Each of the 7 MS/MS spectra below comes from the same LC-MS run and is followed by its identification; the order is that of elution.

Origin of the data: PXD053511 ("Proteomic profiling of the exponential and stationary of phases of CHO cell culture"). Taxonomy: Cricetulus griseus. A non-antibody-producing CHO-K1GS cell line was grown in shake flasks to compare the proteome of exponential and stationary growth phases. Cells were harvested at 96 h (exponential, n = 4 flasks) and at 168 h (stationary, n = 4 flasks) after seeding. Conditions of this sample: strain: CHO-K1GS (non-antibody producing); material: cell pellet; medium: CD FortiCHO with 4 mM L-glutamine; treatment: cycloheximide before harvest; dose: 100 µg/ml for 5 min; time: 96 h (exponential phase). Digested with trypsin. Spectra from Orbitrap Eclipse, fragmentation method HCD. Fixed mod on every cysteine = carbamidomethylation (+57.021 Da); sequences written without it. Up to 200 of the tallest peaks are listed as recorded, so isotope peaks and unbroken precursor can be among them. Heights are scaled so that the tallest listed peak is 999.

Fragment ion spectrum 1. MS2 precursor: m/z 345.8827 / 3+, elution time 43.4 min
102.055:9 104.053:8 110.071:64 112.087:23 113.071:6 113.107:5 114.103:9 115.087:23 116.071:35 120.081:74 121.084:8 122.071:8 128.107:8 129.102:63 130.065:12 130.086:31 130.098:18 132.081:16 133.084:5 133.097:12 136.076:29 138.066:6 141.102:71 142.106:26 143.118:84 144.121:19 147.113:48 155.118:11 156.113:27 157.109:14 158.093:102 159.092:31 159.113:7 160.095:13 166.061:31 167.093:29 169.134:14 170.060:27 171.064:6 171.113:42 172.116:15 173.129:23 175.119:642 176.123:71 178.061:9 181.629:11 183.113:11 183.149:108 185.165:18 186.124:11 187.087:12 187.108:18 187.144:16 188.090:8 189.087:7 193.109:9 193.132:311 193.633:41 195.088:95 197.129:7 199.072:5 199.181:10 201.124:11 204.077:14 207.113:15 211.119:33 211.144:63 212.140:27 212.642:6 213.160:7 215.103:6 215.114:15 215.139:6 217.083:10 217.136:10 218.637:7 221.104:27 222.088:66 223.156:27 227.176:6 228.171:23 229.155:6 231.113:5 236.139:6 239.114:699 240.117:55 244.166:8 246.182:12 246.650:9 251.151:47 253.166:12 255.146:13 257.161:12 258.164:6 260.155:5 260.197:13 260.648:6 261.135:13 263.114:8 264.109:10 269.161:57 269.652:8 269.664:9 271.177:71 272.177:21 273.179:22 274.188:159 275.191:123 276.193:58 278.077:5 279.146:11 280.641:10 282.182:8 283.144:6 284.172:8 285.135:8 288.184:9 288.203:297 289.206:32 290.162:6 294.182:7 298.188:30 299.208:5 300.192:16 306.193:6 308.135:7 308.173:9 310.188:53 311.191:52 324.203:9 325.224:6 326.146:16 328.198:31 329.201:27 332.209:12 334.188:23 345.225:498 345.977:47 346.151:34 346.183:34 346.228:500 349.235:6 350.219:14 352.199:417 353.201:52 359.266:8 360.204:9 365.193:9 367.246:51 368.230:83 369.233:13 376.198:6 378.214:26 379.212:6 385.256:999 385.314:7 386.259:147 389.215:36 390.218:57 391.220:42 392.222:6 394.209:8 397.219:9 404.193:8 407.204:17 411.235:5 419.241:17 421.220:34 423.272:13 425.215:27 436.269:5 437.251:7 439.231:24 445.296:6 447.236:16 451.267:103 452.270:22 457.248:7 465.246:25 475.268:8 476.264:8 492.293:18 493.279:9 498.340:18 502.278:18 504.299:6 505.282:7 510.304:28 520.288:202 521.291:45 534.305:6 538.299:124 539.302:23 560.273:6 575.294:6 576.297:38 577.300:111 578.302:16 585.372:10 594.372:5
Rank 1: THIVSIPLR
Certainty: 99%
Theoretical neutral mass: 1034.6237 Da
Intensity explained: 57%
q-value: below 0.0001
Protein's organism: Cricetulus griseus
Labelled peaks: 385.256 y3, 239.114 b2, 175.119 y1, 352.199 b3, 193.132 y3++, 288.203 y2, 520.288 b5-H2O, 386.259 y3 isotope, 538.299 b5, 183.149 int(IP-CO), 451.267 b4, 158.093 y1-NH3, 368.230 y3-NH3, 176.123 y1 isotope, 271.177 y2-NH3, 110.071 imm(H), 211.144 int(IP), 240.117 b2 isotope, 353.201 b3 isotope, 367.246 y3-H2O, 251.151 int(HI), 521.291 b5-H2O isotope, 193.633 y3++ isotope, 211.119 a2, 289.206 y2 isotope, 510.304 a5, 221.104 b2-H2O, 223.156 int(HI-CO), 334.188 b3-H2O, 112.087 imm(R-NH3), 539.302 b5 isotope, 173.129 int(SI-CO), 452.270 b4 isotope, 498.340 y4, 185.165 int(IV-CO), 187.108 int(VS), 300.192 int(IVS), 157.109 y1-H2O, 350.219 int(HIV), 423.272 a4, 369.233 y3-NH3 isotope, 183.113 int(SI-H2O), 201.124 int(SI), 585.372 y5, 324.203 a3, 282.182 int(IVS-H2O), 269.652 b5++, 159.113 int(VS-CO), 213.160 int(IV), 437.251 int(HIVS), 260.648 b5-H2O++

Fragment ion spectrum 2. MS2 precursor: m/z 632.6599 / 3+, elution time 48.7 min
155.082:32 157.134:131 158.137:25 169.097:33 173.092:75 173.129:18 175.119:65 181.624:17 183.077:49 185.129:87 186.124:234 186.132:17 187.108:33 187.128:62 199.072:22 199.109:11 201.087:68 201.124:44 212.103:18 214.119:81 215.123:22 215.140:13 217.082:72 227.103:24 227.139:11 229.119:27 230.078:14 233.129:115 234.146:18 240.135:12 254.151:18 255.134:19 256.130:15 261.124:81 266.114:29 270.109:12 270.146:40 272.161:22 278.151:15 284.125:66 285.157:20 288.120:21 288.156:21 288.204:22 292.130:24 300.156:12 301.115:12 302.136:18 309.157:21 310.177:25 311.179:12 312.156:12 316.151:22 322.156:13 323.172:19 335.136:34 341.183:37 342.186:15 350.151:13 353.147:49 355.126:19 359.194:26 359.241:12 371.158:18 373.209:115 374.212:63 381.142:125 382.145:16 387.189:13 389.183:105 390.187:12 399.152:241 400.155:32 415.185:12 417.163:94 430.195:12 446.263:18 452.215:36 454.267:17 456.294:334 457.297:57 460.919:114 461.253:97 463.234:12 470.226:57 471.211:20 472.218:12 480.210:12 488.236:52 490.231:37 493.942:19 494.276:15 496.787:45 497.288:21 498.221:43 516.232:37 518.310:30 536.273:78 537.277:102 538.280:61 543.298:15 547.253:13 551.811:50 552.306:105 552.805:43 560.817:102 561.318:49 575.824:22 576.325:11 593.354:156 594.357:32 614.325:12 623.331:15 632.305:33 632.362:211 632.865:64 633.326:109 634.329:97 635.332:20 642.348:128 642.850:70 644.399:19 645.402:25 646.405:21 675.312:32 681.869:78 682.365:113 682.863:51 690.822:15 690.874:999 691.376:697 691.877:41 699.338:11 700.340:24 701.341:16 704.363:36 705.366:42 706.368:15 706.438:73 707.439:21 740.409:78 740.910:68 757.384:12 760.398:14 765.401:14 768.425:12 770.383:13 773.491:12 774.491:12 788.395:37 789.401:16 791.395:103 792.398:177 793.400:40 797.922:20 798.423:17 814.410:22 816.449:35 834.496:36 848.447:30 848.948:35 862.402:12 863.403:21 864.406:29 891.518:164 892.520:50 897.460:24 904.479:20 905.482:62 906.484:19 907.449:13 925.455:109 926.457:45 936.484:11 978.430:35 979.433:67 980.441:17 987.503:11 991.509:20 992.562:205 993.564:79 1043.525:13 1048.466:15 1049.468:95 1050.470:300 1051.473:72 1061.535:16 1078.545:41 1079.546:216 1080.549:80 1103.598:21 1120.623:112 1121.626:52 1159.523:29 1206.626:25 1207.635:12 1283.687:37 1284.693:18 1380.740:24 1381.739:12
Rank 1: EATDVPYQTGQLHPAIR
Certainty: 99%
Theoretical neutral mass: 1894.9537 Da
Intensity explained: 53%
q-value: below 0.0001
Labelled peaks: 690.874 y12++, 691.376 y12++ isotope, 456.294 y4, 399.152 b4-H2O, 992.562 y9, 891.518 y8, 593.354 y5, 642.348 y11++, 233.129 int(PY-CO), 682.365 y12-NH3++, 1120.623 y10, 389.183 int(PYQ), 552.306 y10-NH3++, 560.817 y10++, 417.163 b4, 261.124 int(PY), 993.564 y9 isotope, 681.869 y12-H2O++, 740.409 y13++, 173.092 a2, 706.438 y6, 217.082 int(TD), 642.850 y11++ isotope, 740.910 y13++ isotope, 201.087 b2, 284.125 b3-H2O, 175.119 y1, 457.297 y4 isotope, 488.236 a5, 1121.626 y10 isotope, 682.863 y12-NH3++ isotope, 892.520 y8 isotope, 551.811 y10-H2O++, 183.077 b2-H2O, 561.318 y10++ isotope, 496.787 y9++, 498.221 b5-H2O, 552.805 y10-NH3++ isotope, 691.877 y12++ 2nd isotope, 516.232 b5, 490.231 int(PYQT), 1283.687 y11, 834.496 y7, 848.948 y15++ isotope, 169.097 int(PA), 594.357 y5 isotope, 400.155 b4-H2O isotope, 675.312 int(PYQTGQ), 848.447 y15++, 292.130 int(YQ), 1380.740 y12, 288.204 y2, 316.151 int(TDV), 199.072 int(TD-H2O), 497.288 y9++ isotope, 1103.598 y10-NH3, 288.120 int(ATD), 707.439 y6 isotope, 797.922 y14++, 1284.693 y11 isotope, 302.136 b3, 446.263 y8++, 798.423 y14++ isotope, 387.189 int(ATDV), 547.253 int(PYQTG), 390.187 int(PYQ) isotope, 359.241 y3, 270.109 int(ATD-H2O), 1381.739 y12 isotope, 312.156 int(DVP)
Likely interfering peptide: ALSSLSAPYPEK [z=2] - 185.129 b2, 272.161 b3, 359.194 b4, 373.209 y3, 536.273 y4, 633.326 y5, 704.363 y6, 791.395 y7, 904.479 y8, 991.509 y9, 1078.545 y10

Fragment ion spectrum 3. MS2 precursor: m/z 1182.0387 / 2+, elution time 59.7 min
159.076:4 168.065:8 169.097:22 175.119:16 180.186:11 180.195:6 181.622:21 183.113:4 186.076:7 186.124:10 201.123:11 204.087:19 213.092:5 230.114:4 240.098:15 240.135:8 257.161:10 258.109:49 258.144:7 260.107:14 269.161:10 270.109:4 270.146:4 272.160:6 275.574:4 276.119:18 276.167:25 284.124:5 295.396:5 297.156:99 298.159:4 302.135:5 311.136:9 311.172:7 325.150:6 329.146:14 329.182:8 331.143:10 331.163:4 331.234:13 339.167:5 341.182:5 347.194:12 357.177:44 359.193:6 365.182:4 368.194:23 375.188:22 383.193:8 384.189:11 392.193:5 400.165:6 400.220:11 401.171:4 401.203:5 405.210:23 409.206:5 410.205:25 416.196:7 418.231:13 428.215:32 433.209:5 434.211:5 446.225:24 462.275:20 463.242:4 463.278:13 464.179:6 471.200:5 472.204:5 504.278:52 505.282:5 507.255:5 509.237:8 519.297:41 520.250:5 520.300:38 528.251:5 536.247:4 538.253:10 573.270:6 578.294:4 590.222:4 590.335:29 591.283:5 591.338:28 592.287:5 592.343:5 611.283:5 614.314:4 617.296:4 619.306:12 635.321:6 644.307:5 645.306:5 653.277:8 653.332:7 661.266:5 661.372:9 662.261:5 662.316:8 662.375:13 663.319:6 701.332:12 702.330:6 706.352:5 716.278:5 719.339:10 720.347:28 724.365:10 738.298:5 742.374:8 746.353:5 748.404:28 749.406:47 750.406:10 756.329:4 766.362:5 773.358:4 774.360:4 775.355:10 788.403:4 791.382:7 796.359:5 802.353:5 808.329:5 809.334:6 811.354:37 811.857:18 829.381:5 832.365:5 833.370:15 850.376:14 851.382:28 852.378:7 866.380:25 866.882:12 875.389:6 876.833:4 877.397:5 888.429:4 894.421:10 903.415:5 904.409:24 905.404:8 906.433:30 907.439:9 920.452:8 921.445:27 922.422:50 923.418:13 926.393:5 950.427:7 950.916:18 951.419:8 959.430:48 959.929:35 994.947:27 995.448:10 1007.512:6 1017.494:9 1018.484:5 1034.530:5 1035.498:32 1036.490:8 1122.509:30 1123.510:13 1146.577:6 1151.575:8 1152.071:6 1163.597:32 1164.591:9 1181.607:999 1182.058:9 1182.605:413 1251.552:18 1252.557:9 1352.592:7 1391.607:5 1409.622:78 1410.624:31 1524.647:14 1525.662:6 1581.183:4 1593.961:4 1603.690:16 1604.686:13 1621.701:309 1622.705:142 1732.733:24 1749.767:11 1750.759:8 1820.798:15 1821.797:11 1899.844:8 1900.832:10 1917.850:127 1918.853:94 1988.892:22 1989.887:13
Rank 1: SSTVAPAQPDGTESEWTDVETR
Certainty: 99%
Theoretical neutral mass: 2362.0561 Da
Intensity explained: 42%
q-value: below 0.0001
Protein's organism: Cricetulus griseus
Labelled peaks: 1621.701 y14, 1622.705 y14 isotope, 1917.850 y17, 297.156 int(PAQ), 1918.853 y17 isotope, 1409.622 y12, 504.278 y4, 258.109 b3-H2O, 959.430 y17++, 357.177 b4-H2O, 811.354 y14++, 959.929 y17++ isotope, 428.215 b5-H2O, 1410.624 y12 isotope, 1122.509 y9, 906.433 y7, 720.347 y6, 994.947 y18++, 276.167 y2, 866.380 y15-H2O++, 446.225 b5, 1732.733 y15-NH3, 368.194 int(APAQ), 405.210 y3, 169.097 int(AP), 1988.892 y18, 375.188 b4, 276.119 b3, 811.857 y14++ isotope, 950.916 y17-NH3++, 1251.552 y10, 1603.690 y14-H2O, 175.119 y1, 1820.798 y16, 1524.647 y13, 1123.510 y9 isotope, 1604.686 y14-H2O isotope, 418.231 a5, 1989.887 y18 isotope, 619.306 y5, 866.882 y15-H2O++ isotope, 347.194 a4, 201.123 int(TV), 1749.767 y15, 1821.797 y16 isotope, 724.365 b8-H2O, 995.448 y18++ isotope, 1900.832 y17-H2O isotope, 907.439 y7 isotope, 1252.557 y10 isotope, 509.237 int(PAQPD), 742.374 b8, 1899.844 y17-H2O, 951.419 y17-NH3++ isotope, 1750.759 y15 isotope, 240.135 int(APA), 1352.592 y11, 950.427 y17-H2O++, 875.389 y15++, 272.160 int(TVA), 359.193 int(STVA), 1525.662 y13 isotope, 802.353 y14-H2O++, 505.282 y4 isotope, 1391.607 y12-H2O, 614.314 b7, 888.429 y7-H2O, 183.113 int(TV-H2O), 298.159 int(PAQ) isotope, 270.109 int(PDG), 159.076 int(GT)

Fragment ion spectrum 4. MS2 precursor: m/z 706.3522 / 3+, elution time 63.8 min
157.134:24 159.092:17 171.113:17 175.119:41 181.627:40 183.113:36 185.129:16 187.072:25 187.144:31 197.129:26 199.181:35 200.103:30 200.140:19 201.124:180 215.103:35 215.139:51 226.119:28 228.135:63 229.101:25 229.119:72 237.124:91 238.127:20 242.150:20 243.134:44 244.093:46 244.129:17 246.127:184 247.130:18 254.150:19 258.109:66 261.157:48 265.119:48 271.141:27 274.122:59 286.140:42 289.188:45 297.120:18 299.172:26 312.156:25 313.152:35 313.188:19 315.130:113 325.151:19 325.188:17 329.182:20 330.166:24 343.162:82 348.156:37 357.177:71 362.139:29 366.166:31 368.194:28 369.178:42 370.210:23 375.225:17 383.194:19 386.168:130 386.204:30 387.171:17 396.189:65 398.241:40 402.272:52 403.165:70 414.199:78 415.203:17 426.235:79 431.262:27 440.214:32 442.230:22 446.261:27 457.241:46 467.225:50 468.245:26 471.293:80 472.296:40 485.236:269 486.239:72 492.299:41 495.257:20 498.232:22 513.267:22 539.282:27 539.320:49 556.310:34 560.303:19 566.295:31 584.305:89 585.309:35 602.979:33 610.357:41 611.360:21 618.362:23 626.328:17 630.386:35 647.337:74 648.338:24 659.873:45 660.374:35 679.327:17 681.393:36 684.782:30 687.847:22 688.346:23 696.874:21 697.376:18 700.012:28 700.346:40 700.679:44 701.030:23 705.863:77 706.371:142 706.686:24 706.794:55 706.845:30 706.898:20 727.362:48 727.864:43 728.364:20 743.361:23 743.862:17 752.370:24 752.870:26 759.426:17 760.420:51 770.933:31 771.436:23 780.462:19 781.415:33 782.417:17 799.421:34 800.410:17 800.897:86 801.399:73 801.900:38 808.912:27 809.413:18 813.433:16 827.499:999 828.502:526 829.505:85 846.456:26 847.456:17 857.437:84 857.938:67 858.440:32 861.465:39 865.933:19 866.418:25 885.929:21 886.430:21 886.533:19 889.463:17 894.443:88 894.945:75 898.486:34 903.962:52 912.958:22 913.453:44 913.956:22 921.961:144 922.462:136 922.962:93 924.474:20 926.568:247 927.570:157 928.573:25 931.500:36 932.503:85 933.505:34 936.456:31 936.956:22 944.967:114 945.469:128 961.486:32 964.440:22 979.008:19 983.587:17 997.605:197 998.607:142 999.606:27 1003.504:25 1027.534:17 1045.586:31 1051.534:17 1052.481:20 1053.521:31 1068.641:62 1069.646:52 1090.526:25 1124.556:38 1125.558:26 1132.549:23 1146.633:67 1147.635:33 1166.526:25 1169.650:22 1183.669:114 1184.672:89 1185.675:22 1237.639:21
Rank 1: DLTGNLENKENELSEGLNK
Certainty: 90%
Theoretical neutral mass: 2116.0284 Da
Intensity explained: 14%
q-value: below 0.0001
Protein's organism: Cricetulus griseus
Labelled peaks: 201.124 a2, 945.469 y17++ isotope, 944.967 y17++, 894.443 y16++, 894.945 y16++ isotope, 647.337 y6, 229.119 b2, 760.420 y7, 261.157 y2, 700.679 precursor-H2O+++ isotope, 369.178 b4-H2O, 700.346 precursor-H2O+++, 936.456 y17-NH3++, 431.262 y4, 808.912 y14++, 752.870 y13++ isotope, 1003.504 y9, 312.156 b3-H2O, 752.370 y13++, 648.338 y6 isotope, 330.166 b3, 688.346 y12++ isotope, 743.361 b7, 1132.549 y10, 936.956 y17-NH3++ isotope, 687.847 y12++, 885.929 y16-NH3++, 886.430 y16-NH3++ isotope, 865.933 y15++, 560.303 y5, 809.413 y14++ isotope, 889.463 y8, 244.129 y2-NH3
Likely interfering peptide: GAVDAAVPTNIIAAK [z=2] - 228.135 b3, 289.188 y3, 343.162 b4, 402.272 y4, 414.199 b5, 485.236 b6, 584.305 b7, 827.499 y8, 926.568 y9, 997.605 y10, 1068.641 y11, 1183.669 y12

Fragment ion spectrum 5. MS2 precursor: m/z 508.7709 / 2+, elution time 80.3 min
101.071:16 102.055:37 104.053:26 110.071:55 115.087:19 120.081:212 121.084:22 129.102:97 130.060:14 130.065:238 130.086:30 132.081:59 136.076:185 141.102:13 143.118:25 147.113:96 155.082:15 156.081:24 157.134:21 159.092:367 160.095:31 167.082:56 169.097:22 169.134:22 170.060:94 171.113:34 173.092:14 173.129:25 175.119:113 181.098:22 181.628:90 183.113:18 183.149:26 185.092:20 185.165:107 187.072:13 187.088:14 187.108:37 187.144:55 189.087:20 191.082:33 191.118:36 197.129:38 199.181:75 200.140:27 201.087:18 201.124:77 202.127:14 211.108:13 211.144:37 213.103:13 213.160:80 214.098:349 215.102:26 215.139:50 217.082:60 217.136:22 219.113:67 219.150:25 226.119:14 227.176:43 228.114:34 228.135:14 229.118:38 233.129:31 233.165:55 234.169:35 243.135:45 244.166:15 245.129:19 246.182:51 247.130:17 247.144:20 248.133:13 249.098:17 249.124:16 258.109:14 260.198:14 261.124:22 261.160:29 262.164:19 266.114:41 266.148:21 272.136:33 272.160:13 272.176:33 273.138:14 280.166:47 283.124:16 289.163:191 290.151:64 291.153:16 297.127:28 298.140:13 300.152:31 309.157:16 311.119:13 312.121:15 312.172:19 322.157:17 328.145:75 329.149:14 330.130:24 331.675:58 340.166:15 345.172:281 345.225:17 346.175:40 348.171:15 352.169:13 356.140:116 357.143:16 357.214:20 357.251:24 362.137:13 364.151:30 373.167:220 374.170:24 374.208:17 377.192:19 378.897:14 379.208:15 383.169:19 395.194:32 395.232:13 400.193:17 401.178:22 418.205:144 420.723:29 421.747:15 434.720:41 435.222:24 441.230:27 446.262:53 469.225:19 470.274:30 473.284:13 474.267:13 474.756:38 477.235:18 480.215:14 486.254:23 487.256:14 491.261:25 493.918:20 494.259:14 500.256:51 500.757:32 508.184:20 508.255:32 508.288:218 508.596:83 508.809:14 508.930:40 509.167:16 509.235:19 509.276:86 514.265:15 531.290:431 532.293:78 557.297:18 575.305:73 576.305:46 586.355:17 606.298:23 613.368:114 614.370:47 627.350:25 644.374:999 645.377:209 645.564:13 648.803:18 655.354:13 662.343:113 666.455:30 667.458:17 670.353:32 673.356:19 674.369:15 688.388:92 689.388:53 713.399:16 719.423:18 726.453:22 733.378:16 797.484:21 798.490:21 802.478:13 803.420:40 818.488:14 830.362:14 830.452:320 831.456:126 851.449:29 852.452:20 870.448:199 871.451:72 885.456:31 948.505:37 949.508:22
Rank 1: WWILENR
Certainty: 99%
Theoretical neutral mass: 1015.5240 Da
Intensity explained: 39%
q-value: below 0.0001
Labelled peaks: 644.374 y5, 531.290 y4, 159.092 imm(W), 830.452 y6, 345.172 a2, 373.167 b2, 645.377 y5 isotope, 289.163 y2, 418.205 y3, 831.456 y6 isotope, 175.119 y1, 532.293 y4 isotope, 199.181 int(IL-CO), 500.256 precursor-NH3++, 215.139 int(LE-CO), 243.135 int(LE), 227.176 int(IL), 346.175 a2 isotope, 102.055 imm(E), 272.136 y2-NH3, 500.757 precursor-NH3++ isotope, 160.095 imm(W) isotope, 627.350 y5-NH3, 374.170 b2 isotope, 486.254 b3, 401.178 y3-NH3, 266.148 y4++, 400.193 y3-H2O, 514.265 y4-NH3, 273.138 y2-NH3 isotope, 487.256 b3 isotope

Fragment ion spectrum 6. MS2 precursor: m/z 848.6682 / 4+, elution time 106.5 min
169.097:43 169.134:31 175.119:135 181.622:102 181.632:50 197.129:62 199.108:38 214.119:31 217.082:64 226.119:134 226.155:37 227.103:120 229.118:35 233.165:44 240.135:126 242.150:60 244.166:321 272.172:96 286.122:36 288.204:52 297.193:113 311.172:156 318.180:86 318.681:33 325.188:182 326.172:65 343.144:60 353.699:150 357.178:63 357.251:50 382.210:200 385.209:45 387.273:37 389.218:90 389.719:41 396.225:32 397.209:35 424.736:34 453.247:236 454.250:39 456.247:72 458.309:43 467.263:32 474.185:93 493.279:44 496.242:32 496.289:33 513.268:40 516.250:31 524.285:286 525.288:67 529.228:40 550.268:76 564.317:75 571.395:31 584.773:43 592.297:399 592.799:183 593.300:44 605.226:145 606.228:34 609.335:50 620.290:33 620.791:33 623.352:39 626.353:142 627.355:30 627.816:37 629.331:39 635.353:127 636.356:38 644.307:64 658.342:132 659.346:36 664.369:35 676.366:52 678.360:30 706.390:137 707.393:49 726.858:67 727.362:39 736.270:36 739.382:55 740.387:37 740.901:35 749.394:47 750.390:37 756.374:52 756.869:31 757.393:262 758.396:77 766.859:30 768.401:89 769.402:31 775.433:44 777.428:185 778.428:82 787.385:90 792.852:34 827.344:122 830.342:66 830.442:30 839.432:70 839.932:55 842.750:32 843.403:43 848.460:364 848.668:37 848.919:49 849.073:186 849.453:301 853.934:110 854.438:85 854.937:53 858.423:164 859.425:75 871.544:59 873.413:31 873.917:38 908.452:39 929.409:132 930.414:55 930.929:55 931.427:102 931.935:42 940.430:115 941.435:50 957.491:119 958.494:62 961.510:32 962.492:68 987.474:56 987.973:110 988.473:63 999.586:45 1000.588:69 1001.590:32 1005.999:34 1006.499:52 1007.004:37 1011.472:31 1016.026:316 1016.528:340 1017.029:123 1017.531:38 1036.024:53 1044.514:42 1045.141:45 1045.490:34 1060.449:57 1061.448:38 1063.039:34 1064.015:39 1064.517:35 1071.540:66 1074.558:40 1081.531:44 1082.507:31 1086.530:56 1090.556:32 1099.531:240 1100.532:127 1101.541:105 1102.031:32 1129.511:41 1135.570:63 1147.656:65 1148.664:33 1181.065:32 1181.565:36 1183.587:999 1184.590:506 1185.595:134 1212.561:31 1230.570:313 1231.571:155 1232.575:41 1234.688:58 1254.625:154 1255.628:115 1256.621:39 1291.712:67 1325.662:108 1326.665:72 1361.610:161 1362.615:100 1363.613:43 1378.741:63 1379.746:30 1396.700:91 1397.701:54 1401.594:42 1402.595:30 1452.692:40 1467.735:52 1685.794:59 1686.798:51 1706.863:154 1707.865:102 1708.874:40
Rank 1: IQDVGLMPMGGMMPGAVPAAAAAAPEVAEGEDIPK
Certainty: 99%
Theoretical neutral mass: 3390.6332 Da
Intensity explained: 58%
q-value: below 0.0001
Labelled peaks: 1183.587 y11, 1184.590 y11 isotope, 592.297 y11++, 1016.528 y22++ isotope, 244.166 y2, 1016.026 y22++, 1230.570 b12, 757.393 b7, 1099.531 b11, 453.247 int(PAAAAA), 382.210 int(PAAAA), 592.799 y11++ isotope, 325.188 int(PGAV), 858.423 y8, 1361.610 b13, 311.172 int(PAAA), 1231.571 b12 isotope, 1254.625 y12, 1706.863 y18, 605.226 int(PMGGMM), 626.353 b6, 226.119 int(PGA), 1185.595 y11 2nd isotope, 658.342 y6, 1100.532 b11 isotope, 240.135 int(PAA), 1017.029 y22++ 2nd isotope, 227.103 int(PE), 957.491 y9, 1255.628 y12 isotope, 853.934 y18++, 1325.662 y13, 1101.541 b11 2nd isotope, 1707.865 y18 isotope, 1362.615 b13 isotope, 474.185 int(PMGGM), 1396.700 y14, 787.385 y7, 854.438 y18++ isotope, 758.396 b7 isotope, 859.425 y8 isotope, 1326.665 y13 isotope, 456.247 b4, 1071.540 a11, 326.172 int(PEV), 357.178 b3, 958.494 y9 isotope, 197.129 int(VP), 343.144 int(PMGG), 242.150 b2, 1685.794 b17, 1086.530 y10, 739.382 b7-H2O, 1397.701 y14 isotope, 854.937 y18++ 2nd isotope, 1467.735 y15, 1686.798 b17 isotope, 357.251 y3, 848.919 precursor++++ isotope, 385.209 int(DVGL), 493.279 int(PGAVPA), 593.300 y11++ 2nd isotope, 1363.613 b13 2nd isotope, 169.097 int(PA), 1232.575 b12 2nd isotope, 513.268 b5, 1708.874 y18 2nd isotope, 1256.621 y12 2nd isotope, 454.250 int(PAAAAA) isotope, 1017.531 y22++ 3rd isotope, 199.108 int(PE-CO), 627.816 y12++, 226.155 y2-H2O, 740.387 b7-H2O isotope, 848.668 precursor++++, 286.122 int(PMG), 659.346 y6 isotope, 229.118 int(EV), 397.209 int(APEV), 606.228 int(PMGGMM) isotope, 496.242 b5-NH3, 1082.507 b11-NH3, 214.119 int(AAA), 169.134 int(VP-CO), 1212.561 b12-H2O, 627.355 b6 isotope
Likely interfering peptide: SETSGSFEDALLAIVR [z=2] - 175.119 y1, 217.082 b2, 387.273 y3, 458.309 y4, 571.395 y5, 999.586 y9

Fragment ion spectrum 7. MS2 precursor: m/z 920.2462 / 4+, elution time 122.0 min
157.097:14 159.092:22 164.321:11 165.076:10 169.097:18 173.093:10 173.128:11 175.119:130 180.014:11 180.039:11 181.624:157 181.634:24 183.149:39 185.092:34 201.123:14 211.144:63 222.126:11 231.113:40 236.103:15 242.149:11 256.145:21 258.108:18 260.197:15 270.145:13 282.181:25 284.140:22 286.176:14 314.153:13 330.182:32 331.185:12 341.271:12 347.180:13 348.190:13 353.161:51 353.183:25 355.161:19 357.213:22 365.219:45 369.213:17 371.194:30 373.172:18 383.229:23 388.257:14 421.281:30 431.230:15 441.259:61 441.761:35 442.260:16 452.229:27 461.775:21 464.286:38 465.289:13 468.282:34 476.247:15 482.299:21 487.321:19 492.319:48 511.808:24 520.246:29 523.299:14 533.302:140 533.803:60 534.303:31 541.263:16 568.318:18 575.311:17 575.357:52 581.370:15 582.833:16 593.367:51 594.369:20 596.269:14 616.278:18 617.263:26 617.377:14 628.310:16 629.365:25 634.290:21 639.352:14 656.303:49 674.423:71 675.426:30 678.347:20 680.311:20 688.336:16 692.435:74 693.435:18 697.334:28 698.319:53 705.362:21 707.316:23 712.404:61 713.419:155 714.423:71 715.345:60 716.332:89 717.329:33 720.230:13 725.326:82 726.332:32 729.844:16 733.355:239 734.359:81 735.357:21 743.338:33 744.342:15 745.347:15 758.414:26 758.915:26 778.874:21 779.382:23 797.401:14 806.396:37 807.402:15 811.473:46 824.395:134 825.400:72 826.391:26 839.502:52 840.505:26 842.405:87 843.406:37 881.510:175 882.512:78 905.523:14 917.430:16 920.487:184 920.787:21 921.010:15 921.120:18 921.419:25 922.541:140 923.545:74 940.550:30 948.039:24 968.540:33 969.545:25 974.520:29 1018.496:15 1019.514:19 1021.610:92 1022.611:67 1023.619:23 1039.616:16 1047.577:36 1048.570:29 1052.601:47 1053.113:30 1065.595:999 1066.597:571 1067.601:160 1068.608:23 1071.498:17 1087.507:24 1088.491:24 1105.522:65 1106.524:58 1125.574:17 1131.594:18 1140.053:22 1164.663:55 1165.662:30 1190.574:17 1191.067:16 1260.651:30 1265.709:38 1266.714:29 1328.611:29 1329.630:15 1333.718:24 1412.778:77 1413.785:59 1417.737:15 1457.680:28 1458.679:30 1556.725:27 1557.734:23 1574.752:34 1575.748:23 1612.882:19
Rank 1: TSSLMNVPSTSPWSVPLPLATVFTVPSPAPEVQLK
Certainty: 90%
Theoretical neutral mass: 3676.9426 Da
Intensity explained: 59%
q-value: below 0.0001
Labelled peaks: 1065.595 y10, 1066.597 y10 isotope, 733.355 b7, 881.510 y8, 1067.601 y10 2nd isotope, 713.419 y6, 533.302 y10++, 716.332 b7-NH3, 734.359 b7 isotope, 882.512 y8 isotope, 1412.778 y13, 714.423 y6 isotope, 1105.522 b11, 211.144 int(PL), 441.259 y8++, 715.345 b7-H2O, 533.803 y10++ isotope, 1413.785 y13 isotope, 1106.524 b11 isotope, 1164.663 y11, 593.367 int(PLPLAT), 656.303 int(PSTSPW), 492.319 int(PLPLA), 1052.601 y20++, 183.149 int(PL-CO), 1265.709 y12, 1047.577 y10-H2O, 441.761 y8++ isotope, 185.092 int(PS), 1574.752 b15, 717.329 b7-NH3 isotope, 968.540 y9, 330.182 int(TVF-H2O), 534.303 y10++ 2nd isotope, 1165.662 y11 isotope, 371.194 b4-H2O, 421.281 int(PLPL), 1458.679 b14-H2O isotope, 1266.714 y12 isotope, 520.246 b5, 1457.680 b14-H2O, 617.263 b6-NH3, 969.545 y9 isotope, 282.181 int(PLA), 353.183 int(PSPA), 629.365 int(PLATVF), 1088.491 b11-NH3, 1087.507 b11-H2O, 1068.608 y10 3rd isotope, 1575.748 b15 isotope, 383.229 int(PLAT), 159.092 imm(W), 284.140 int(PW), 357.213 y6++, 705.362 a7, 256.145 int(PW-CO), 634.290 b6, 482.299 int(PLATV), 735.357 b7 2nd isotope, 594.369 int(PLPLAT) isotope, 1612.882 y15, 487.321 y4, 258.108 b3-H2O, 373.172 int(PSTS), 169.097 int(PA), 616.278 b6-H2O, 442.260 y8++ 2nd isotope, 582.833 y11++, 260.197 y2, 1018.496 b10, 201.123 int(SL), 388.257 y3, 157.097 int(PS-CO), 286.176 int(LAT), 348.190 int(TVF), 331.185 int(TVF-H2O) isotope, 173.128 int(SL-CO), 242.149 int(QL), 173.093 int(AT)